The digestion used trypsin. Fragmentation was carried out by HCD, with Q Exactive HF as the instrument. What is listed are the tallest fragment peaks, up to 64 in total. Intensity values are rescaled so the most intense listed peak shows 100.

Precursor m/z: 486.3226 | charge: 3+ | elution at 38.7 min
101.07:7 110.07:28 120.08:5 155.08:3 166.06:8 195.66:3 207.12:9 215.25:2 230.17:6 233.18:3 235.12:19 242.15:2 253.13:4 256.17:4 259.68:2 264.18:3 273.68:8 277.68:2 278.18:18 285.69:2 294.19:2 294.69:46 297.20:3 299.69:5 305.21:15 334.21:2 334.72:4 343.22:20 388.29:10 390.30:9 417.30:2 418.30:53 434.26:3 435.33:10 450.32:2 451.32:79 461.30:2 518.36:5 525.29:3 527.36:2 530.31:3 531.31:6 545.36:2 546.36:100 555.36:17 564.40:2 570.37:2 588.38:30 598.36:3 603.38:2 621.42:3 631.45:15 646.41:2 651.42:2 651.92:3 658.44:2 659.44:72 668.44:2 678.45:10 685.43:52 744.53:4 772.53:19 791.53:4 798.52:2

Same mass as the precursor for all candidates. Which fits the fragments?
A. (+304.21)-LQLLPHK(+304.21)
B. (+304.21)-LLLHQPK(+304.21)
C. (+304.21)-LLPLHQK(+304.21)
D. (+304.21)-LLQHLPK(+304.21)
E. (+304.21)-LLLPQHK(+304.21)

A, namely (+304.21)-LQLLPHK(+304.21). Totals of matched b and y ions: 10 for A, 2 for B, 2 for C, 4 for D and 4 for E.

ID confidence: secure, 99%
Fragment annotation:
* 546.36 = b2
* 451.32 = y1
* 659.44 = b3
* 418.30 = b1
* 685.43 = y3
* 294.69 = y2 2+
* 588.38 = y2
* 110.07 = imm H
* 343.22 = y3 2+
* 772.53 = b4
* 235.12 = int PH
* 305.21 = intact tag
* 631.45 = a3
* 207.12 = int PH-CO
* 390.30 = a1
* 101.07 = imm Q
* 518.36 = a2
* 744.53 = a4
* 242.15 = int QL
* 798.52 = y4
* 570.37 = y2-H2O